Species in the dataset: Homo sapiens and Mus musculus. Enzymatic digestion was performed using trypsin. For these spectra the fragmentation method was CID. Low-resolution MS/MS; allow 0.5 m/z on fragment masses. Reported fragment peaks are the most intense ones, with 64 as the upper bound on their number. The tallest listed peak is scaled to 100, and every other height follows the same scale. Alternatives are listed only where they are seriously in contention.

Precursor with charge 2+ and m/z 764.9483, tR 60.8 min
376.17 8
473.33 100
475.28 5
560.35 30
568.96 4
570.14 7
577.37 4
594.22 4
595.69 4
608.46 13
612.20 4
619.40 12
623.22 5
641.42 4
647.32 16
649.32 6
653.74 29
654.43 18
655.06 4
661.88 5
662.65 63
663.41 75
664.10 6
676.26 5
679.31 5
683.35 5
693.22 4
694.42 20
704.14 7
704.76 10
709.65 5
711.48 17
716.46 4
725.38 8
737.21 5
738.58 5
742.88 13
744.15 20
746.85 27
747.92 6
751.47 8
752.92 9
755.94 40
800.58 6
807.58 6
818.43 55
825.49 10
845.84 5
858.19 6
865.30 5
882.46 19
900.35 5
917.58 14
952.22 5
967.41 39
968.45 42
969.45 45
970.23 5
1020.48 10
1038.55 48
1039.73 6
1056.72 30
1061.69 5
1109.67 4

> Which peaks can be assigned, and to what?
{"y1+": 376.17, "y2+": 473.33, "y3+": 560.35, "y4+": 647.32, "y7+": 818.43, "y8+": 917.58, "b7+": 711.48, "b9+": 825.49, "b10+": 882.46, "b11+": 969.45, "b7-NH3+": 694.42, "b8-NH3+": 751.47, "b12-H2O+": 1038.55, "precursor-H2O++": 755.94, "b12-H2O+ isotope": 1039.73}

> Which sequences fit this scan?
SNLLALVGGGSSPK(tmt)
Chance of being right: 99%

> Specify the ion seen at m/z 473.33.
mz=473.33; ion=y2+; description=the last 2 residues (PK), charge 1+

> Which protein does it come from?
WD repeat domain phosphoinositide-interacting protein 4 (WDR45, Q9Y484, Homo sapiens), residues 60 to 73; the same sequence is also encoded elsewhere (other genes: 1).